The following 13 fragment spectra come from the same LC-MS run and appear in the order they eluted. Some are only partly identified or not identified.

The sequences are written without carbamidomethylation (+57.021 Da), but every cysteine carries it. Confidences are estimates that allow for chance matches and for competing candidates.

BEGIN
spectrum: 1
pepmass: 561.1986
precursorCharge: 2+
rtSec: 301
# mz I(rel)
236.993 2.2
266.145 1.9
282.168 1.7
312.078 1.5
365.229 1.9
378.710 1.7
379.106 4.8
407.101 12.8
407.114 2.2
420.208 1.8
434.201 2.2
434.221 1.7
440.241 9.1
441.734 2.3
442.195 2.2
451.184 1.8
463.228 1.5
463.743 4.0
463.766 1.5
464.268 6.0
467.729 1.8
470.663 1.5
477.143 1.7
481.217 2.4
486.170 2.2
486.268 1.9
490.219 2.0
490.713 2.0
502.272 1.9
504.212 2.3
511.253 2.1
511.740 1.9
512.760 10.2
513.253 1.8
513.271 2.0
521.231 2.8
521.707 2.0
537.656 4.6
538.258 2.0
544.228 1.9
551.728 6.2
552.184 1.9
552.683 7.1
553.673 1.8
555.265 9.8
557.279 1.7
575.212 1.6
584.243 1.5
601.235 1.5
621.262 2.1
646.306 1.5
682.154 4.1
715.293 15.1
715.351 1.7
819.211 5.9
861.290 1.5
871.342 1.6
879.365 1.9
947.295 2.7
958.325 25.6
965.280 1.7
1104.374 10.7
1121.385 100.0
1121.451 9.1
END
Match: YY(+79.97)CDHQR
Confidence in the match: probable
Chemical formula: C44H61N14O17PS | Calculated monoisotopic mass: 1120.3797 Da | Mass error: +2.6 ppm | Residues the ladder does not order: Q6-R7
Assignments: 1121.385 (precursor+), 958.325 (y(6)+), 715.293 (y(5)+), 407.101 (b(2)+), 555.265 (y(4)+), 440.241 (y(3)+), 552.683 (precursor-NH3++), 819.211 (b(5)+), 379.106 (a(2)+), 682.154 (b(4)+), 552.184 (precursor-H2O++), 470.663 (y(6)-H2O++)

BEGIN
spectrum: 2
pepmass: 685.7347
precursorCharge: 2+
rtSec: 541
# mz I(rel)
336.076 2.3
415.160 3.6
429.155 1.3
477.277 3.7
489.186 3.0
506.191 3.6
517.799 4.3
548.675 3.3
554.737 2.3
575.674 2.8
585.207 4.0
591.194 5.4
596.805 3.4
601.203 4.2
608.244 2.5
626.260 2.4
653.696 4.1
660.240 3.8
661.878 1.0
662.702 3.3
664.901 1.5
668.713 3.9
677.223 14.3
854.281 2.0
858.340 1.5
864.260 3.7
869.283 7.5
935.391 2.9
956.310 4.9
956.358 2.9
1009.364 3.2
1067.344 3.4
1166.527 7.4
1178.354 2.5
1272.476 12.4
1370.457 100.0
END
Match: GNNESY(+79.97)HY(+79.97)AR
Confidence in the match: favoured
Next best: GNNES(+79.97)YHY(+79.97)AR [outside chance]
The fragments leave the site open.
Assignments (first sequence): 1370.457 (precursor+), 677.223 (precursor-NH3++), 869.283 (y(5)+), 591.194 (y(8)-H2O++), 956.310 (y(6)+), 864.260 (b(7)-H2O+), 415.160 (b(4)+), 1067.344 (y(7)-H2O+), 489.186 (y(3)+), 1178.354 (b(9)-H2O+)

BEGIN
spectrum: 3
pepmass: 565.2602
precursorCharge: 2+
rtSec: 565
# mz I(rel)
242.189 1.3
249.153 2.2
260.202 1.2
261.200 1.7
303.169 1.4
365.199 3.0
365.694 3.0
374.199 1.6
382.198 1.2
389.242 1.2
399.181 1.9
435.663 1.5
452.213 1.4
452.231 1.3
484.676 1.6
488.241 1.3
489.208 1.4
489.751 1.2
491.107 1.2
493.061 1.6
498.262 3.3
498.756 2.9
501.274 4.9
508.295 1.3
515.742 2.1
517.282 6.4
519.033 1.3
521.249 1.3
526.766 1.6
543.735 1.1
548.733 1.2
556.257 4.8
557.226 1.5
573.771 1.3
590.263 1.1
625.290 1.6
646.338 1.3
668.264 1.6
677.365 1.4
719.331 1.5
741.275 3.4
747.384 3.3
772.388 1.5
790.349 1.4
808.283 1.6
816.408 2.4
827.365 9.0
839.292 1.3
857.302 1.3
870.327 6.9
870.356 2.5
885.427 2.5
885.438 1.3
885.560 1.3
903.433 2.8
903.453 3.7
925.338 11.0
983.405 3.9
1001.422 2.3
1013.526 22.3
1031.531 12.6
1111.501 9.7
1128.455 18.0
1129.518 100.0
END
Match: KSST(+79.97)QEEIK
Confidence in the match: uncertain
Next best: KSS(+79.97)TQEEIK [outside chance]; KS(+79.97)STQEEIK [outside chance]
The fragments leave the site open.
Assignments (first sequence): 1129.518 (precursor+), 827.365 (y(6)+), 870.327 (b(7)+), 556.257 (precursor-H2O++), 983.405 (b(8)+), 741.275 (b(6)+), 365.199 (y(6)-H3PO4++), 903.433 (y(8)-H3PO4+), 885.427 (b(8)-H3PO4+), 816.408 (y(7)-H3PO4+), 1001.422 (y(8)+), 435.663 (b(7)++), 303.169 (b(3)+), 452.231 (y(8)-H3PO4++), 242.189 (y(2)-H2O+), 646.338 (y(5)+), 260.202 (y(2)+), 389.242 (y(3)+)

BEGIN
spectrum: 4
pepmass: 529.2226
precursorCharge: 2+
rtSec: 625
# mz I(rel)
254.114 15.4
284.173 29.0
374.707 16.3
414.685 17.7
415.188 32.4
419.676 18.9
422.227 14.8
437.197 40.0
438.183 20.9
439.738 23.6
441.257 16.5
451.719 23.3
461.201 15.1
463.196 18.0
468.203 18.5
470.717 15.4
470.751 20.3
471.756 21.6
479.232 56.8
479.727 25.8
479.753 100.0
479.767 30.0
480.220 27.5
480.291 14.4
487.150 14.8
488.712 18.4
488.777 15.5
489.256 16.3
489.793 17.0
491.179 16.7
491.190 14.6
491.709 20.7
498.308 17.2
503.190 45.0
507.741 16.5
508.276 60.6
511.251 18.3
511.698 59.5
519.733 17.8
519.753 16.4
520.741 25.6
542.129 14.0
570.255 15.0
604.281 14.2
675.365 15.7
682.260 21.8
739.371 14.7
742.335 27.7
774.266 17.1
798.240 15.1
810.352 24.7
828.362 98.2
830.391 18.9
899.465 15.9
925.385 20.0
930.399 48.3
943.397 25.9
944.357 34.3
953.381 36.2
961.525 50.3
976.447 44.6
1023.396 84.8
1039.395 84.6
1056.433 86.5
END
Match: NDSY(+79.97)TLHK
Confidence in the match: secure
Chemical formula: C42H65N12O18P | Calculated monoisotopic mass: 1056.4277 Da | Mass error: +2.7 ppm | Residues the ladder does not order: S3-Y4, T5-L6, H7-K8
Assignments: 828.362 (y(6)+), 284.173 (y(2)+), 943.397 (y(7)+), 810.352 (y(6)-H2O+), 925.385 (y(7)-H2O+), 463.196 (y(7)-H2O++), 414.685 (y(6)++), 498.308 (y(4)+), 774.266 (b(6)+), 480.291 (y(4)-H2O+), 542.129 (b(4)-H2O+)

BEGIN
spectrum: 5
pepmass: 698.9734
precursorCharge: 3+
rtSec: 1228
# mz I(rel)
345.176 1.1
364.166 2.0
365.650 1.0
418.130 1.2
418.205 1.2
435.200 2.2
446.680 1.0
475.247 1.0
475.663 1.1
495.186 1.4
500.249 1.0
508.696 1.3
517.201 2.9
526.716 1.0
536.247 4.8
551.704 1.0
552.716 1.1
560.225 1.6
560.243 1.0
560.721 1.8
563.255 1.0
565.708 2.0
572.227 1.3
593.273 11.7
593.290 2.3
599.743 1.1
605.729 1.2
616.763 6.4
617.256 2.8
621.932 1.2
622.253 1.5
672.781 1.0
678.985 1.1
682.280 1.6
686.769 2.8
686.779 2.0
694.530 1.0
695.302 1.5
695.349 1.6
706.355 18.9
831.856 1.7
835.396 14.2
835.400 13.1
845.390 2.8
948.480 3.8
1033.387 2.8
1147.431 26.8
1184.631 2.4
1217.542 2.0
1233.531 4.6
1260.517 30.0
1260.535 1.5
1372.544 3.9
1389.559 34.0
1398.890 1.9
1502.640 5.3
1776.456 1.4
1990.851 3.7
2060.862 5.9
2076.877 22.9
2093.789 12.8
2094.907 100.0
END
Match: TGVHHY(+79.97)SGNNIELGTACGK
Confidence in the match: probable
Chemical formula: C84H132N27O32PS | Calculated monoisotopic mass: 2093.8990 Da | Mass error: -0.3 ppm | Residues the ladder does not order: T1-N9, C17-K19
Assignments: 2094.907 (precursor+), 1389.559 (b(12)+), 1260.517 (b(11)+), 1147.431 (b(10)+), 706.355 (y(7)+), 835.396 (y(8)+), 593.273 (y(6)+), 1502.640 (b(13)+), 536.247 (y(5)+), 1372.544 (b(12)-NH3+), 948.480 (y(9)+), 517.201 (b(9)++), 686.769 (b(12)-NH3++), 1033.387 (b(9)+), 435.200 (y(4)+), 364.166 (y(3)+), 565.708 (b(10)-NH3++), 622.253 (b(11)-NH3++), 418.205 (y(8)++)

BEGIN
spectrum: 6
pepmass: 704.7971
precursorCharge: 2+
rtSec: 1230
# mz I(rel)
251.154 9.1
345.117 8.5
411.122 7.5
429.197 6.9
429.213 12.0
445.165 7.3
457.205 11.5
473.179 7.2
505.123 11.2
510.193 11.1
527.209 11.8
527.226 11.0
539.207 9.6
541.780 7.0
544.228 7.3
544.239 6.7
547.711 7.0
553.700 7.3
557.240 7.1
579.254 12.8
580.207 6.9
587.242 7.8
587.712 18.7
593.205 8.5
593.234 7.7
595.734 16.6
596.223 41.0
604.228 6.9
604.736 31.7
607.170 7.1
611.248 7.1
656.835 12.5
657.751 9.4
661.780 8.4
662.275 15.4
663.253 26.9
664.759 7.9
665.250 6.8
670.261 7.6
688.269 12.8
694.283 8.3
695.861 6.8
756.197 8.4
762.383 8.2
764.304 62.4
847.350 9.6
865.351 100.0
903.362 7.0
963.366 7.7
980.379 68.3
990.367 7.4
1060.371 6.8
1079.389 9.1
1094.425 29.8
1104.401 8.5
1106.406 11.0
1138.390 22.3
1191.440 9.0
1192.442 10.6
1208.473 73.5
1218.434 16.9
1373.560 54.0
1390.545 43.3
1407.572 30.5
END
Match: SINNDTTY(+79.97)CIK
Confidence in the match: secure
Chemical formula: C55H90N15O24PS | Calculated monoisotopic mass: 1407.5741 Da | Mass error: +3.9 ppm | Residues the ladder does not order: S1-I2, Y8-K11
Assignments: 865.351 (y(6)+), 1208.473 (y(9)+), 980.379 (y(7)+), 764.304 (y(5)+), 596.223 (y(9)-NH3++), 604.736 (y(9)++), 1094.425 (y(8)+), 663.253 (y(4)+), 595.734 (y(9)-H2O++), 429.213 (b(4)+), 527.209 (b(5)-NH3+), 457.205 (internal-INND), 1192.442 (y(9)-NH3+ iso1), 539.207 (y(8)-NH3++), 847.350 (y(6)-H2O+), 1191.440 (y(9)-NH3+), 963.366 (y(7)-NH3+), 445.165 (internal-NNDT), 547.711 (y(8)++), 544.239 (b(5)+)

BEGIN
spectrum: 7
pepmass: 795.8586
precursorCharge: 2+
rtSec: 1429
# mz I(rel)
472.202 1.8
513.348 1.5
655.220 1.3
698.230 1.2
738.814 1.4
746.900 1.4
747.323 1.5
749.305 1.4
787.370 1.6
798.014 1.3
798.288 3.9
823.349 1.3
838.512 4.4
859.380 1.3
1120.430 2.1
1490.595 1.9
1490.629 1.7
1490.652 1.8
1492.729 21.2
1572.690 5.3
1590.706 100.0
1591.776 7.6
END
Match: (-17.03)-QEESES(+79.97)PVERPLK
Confidence in the match: uncertain
Next best: (-17.03)-QEES(+79.97)ESPVERPLK [outside chance]
The fragments leave the site open.
Assignments (first sequence): 1590.706 (precursor+), 838.512 (y(7)+), 513.348 (y(4)+), 655.220 (b(6)-H3PO4+)

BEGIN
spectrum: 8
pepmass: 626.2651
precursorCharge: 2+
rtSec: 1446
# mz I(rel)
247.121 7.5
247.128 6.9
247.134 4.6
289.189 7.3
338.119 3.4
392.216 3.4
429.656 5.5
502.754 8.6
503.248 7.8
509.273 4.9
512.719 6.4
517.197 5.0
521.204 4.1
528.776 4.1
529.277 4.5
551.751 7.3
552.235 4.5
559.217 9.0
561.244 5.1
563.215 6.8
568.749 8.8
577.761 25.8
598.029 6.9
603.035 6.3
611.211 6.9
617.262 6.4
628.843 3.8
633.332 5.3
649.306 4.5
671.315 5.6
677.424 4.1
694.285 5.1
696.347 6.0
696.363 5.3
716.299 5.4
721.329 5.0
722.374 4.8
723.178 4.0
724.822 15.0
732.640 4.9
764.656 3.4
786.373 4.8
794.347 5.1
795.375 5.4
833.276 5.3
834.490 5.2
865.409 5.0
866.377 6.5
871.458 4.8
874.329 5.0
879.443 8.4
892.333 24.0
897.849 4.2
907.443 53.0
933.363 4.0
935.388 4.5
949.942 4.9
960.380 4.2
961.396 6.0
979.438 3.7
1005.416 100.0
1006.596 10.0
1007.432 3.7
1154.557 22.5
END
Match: TRHNS(+79.97)TDLPM
Confidence in the match: uncertain
Next best: T(+79.97)RHNSTDLPM [outside chance]; TRHNST(+79.97)DLPM [outside chance]
The fragments leave the site open.
Assignments (first sequence): 1005.416 (b(8)+), 907.443 (b(8)-H3PO4+), 892.333 (b(7)+), 502.754 (b(9)-H3PO4++), 617.262 (precursor-H2O++), 794.347 (b(7)-H3PO4+), 874.329 (b(7)-H2O+)

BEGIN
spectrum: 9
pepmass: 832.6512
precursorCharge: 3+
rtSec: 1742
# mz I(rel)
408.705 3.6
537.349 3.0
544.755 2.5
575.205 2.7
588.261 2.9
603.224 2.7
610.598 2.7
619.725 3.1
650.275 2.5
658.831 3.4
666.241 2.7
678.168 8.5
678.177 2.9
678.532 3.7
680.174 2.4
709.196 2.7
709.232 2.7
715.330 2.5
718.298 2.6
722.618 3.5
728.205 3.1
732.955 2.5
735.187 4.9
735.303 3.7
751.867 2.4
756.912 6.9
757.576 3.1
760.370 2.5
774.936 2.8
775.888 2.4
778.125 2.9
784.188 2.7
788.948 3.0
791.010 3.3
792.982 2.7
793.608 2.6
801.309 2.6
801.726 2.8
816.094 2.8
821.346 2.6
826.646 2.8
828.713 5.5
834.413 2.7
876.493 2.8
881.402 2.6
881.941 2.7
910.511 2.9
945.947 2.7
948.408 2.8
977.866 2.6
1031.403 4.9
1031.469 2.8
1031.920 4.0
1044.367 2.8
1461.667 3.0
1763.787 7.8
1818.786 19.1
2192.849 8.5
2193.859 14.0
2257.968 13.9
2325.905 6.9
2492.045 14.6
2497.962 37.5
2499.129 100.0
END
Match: DGMMY(+79.97)GPPVGTY(+79.97)HDPSAQEAGR
Confidence in the match: uncertain
Next best: DGMMY(+79.97)GPPVGTYHDPS(+79.97)AQEAGR [outside chance]
The fragments leave the site open.
Assignments (first sequence): 1818.786 (y(17)+), 2193.859 (y(19)+ iso1), 678.168 (b(5)+), 2192.849 (y(19)+), 735.187 (b(6)+), 1031.403 (y(18)++), 826.646 (precursor-H2O+++)

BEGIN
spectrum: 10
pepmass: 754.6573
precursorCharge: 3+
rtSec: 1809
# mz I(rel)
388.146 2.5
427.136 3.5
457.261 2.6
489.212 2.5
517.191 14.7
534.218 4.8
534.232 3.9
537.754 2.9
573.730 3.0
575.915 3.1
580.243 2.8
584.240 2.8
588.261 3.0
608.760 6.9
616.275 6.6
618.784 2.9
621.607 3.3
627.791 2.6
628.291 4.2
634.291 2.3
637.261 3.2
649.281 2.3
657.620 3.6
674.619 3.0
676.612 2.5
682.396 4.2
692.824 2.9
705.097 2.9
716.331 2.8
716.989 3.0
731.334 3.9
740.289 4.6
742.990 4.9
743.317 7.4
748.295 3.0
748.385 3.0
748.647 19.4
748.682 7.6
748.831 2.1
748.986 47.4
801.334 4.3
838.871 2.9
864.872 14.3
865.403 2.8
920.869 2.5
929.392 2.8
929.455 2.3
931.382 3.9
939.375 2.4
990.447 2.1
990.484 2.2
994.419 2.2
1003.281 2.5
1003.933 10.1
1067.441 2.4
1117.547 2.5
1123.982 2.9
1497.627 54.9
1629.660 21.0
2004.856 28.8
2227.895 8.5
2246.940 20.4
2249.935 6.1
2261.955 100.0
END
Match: QEFEVMEDHAGTY(+79.97)GLGDRK
Confidence in the match: probable
Chemical formula: C93H141N26O36PS | Calculated monoisotopic mass: 2260.9460 Da | Mass error: +1.8 ppm | Residues the ladder does not order: M6-D8, H9-A10, T12-K19
Assignments: 2261.955 (precursor+), 748.986 (precursor-NH3+++), 2004.856 (y(17)+), 1629.660 (y(14)+), 748.647 (precursor-H2O+++), 517.191 (b(4)-NH3+), 864.872 (y(15)++), 608.760 (b(10)++), 534.218 (b(4)+), 637.261 (b(11)++), 618.784 (y(11)-H2O++), 929.392 (y(16)++), 627.791 (y(11)++), 920.869 (y(16)-NH3++), 388.146 (b(3)-NH3+), 1067.441 (y(18)++), 994.419 (y(17)-NH3++)

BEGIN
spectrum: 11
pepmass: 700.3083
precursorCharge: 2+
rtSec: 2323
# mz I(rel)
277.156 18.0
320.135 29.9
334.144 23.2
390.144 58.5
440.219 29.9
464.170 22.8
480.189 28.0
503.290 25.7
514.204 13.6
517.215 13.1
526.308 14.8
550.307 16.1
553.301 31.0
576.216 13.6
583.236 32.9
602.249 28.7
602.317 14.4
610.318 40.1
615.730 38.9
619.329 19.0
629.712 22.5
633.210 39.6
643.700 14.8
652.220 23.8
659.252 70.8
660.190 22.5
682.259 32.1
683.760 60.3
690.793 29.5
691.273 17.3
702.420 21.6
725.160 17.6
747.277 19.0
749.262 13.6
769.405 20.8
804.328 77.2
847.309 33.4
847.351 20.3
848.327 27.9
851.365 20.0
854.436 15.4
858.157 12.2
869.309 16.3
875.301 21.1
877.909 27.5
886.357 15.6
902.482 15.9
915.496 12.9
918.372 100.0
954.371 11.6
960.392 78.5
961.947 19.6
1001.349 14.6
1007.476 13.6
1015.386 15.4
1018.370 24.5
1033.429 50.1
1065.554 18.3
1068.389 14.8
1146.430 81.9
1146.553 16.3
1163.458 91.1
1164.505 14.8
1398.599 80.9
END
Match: LYYLGMPY(+79.97)GSR
Confidence in the match: secure
Chemical formula: C62H91N14O19PS | Calculated monoisotopic mass: 1398.6043 Da | Mass error: -1.6 ppm | Residues the ladder does not order: L1-Y2, P7-R11
Assignments: 960.392 (y(8)+), 659.252 (y(5)+), 610.318 (b(5)+), 847.309 (y(7)+), 553.301 (b(4)+), 440.219 (b(3)+), 277.156 (b(2)+)

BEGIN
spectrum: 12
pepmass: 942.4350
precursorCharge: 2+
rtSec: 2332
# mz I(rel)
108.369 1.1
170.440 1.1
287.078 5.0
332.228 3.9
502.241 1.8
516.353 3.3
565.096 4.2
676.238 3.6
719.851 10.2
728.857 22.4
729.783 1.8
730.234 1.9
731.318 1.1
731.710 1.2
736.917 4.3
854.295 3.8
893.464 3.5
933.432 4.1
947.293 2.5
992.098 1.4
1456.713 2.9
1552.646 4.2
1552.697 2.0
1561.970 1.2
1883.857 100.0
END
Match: Y(+79.97)AIPTIDAEAY(+79.97)AIGKK
Confidence in the match: uncertain
Next best: Y(+79.97)AIPT(+79.97)IDAEAYAIGKK [outside chance]
The fragments leave the site open.
Assignments (first sequence): 1883.857 (precursor+), 728.857 (y(13)++), 719.851 (y(13)-H2O++), 287.078 (a(2)+), 1552.646 (b(13)+), 933.432 (precursor-H2O++), 332.228 (y(3)+), 516.353 (y(5)+), 1456.713 (y(13)+)

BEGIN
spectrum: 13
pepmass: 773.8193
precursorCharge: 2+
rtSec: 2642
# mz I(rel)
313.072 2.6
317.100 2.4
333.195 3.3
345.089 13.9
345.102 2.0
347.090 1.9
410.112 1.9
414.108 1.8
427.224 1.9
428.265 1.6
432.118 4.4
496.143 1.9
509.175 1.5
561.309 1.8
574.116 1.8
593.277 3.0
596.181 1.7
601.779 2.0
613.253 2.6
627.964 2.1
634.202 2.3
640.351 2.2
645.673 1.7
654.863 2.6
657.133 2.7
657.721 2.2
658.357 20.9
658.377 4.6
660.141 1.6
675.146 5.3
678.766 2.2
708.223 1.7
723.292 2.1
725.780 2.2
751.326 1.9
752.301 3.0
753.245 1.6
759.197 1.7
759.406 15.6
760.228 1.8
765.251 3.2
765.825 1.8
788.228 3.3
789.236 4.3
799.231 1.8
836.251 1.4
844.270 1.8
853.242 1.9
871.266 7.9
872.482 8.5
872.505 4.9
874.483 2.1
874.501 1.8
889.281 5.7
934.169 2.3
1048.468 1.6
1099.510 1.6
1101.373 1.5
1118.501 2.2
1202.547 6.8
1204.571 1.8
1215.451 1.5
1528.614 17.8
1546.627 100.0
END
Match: TY(+79.97)SY(+79.97)LTPDLWK
Confidence in the match: secure
Chemical formula: C67H97N13O25P2 | Calculated monoisotopic mass: 1545.6194 Da | Mass error: +3.0 ppm | Residues the ladder does not order: W10-K11
Assignments: 1546.627 (precursor+), 658.357 (y(5)+), 759.406 (y(6)+), 345.089 (b(2)+), 872.482 (y(7)+), 871.266 (b(6)-H2O+), 1202.547 (y(9)+), 889.281 (b(6)+), 675.146 (b(4)+), 432.118 (b(3)+), 333.195 (y(2)+), 788.228 (b(5)+), 593.277 (y(9)-NH3++), 657.133 (b(4)-H2O+), 640.351 (y(5)-H2O+), 723.292 (y(10)++), 601.779 (y(9)++), 414.108 (b(3)-H2O+), 561.309 (y(4)+), 428.265 (y(3)-H2O+), 1101.373 (b(8)+)

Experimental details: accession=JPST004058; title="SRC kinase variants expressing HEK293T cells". This one is from Homo sapiens. enzyme=trypsin.